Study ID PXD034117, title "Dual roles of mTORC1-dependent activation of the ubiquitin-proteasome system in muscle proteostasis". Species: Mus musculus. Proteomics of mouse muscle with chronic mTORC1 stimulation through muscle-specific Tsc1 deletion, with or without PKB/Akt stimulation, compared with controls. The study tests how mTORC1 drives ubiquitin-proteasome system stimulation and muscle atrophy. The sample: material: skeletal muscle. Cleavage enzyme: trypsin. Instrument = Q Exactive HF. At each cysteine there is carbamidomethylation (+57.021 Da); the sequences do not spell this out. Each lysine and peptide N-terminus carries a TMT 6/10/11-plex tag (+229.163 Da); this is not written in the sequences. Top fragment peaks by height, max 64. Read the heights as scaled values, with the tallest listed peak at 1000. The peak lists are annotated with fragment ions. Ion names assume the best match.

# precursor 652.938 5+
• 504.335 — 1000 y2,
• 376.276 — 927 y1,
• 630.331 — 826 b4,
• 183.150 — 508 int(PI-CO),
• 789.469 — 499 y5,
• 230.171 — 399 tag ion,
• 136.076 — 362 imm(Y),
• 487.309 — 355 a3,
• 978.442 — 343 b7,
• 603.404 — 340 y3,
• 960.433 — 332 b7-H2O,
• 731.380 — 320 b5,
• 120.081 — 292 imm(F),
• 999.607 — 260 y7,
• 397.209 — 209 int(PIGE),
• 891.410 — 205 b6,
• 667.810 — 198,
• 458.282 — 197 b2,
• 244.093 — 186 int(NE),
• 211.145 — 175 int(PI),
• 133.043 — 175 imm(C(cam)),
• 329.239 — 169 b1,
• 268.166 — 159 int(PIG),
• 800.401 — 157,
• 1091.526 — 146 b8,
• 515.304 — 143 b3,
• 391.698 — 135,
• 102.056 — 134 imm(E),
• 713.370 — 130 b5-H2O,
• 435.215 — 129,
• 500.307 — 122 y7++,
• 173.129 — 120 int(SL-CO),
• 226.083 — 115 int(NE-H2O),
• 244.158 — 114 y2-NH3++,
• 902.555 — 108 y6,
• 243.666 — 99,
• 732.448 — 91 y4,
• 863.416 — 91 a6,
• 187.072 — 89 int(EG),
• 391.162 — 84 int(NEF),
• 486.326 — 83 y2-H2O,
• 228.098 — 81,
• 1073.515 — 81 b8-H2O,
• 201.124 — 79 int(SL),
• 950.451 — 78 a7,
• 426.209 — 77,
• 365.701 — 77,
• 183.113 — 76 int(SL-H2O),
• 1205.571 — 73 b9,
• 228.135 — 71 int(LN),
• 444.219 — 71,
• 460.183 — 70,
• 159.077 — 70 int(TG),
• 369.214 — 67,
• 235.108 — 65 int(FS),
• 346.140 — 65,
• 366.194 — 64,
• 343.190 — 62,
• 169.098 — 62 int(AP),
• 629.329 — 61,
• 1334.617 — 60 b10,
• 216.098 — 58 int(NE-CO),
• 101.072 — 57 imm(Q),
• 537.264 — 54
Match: VEGDTCSLNEFSITGSTYAPIGEVQK
Probability correct: 99%
PTMs: only the fixed ones | Molecular formula: C136[13C]8H228N32[15N]2O49S | Theoretical neutral mass: 3259.6324 Da | Explained intensity: 88% | Taxon: Mus musculus